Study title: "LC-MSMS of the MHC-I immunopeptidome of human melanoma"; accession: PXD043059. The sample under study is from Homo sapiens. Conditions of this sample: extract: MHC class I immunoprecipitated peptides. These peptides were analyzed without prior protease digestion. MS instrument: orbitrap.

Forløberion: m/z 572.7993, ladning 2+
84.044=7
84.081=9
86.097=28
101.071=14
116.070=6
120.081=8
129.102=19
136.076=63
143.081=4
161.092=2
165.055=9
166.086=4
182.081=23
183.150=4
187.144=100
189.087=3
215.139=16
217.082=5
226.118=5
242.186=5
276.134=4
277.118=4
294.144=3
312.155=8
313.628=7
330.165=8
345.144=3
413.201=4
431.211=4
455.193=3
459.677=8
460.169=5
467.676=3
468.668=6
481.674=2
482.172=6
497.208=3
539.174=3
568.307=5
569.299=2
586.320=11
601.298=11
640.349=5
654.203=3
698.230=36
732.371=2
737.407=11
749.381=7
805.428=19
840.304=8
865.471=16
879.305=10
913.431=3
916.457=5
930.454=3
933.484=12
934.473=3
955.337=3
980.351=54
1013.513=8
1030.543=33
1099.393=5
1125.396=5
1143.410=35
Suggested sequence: TLDTIKQYY
Certainty: 0.99
Elemental formula: C53H81N11O17
Bond coverage: 6 of 8
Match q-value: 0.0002
Measured neutral mass: 1143.584 Da
Peak assignments:
- a2, 187.144
- Y immonium, 136.076
- L/I immonium, 86.097
- y1, 182.081
- b2, 215.139
- Q immonium, 101.071
- y4, 601.298
- K-NH3 immonium, 84.081
- b3, 330.165
- b3-H2O, 312.155
- Q-NH3 immonium, 84.044
- b4-H2O, 413.201
- b4, 431.211
- y7-NH3, 913.431
- y3-H2O, 455.193
- y2, 345.144
- y7, 930.454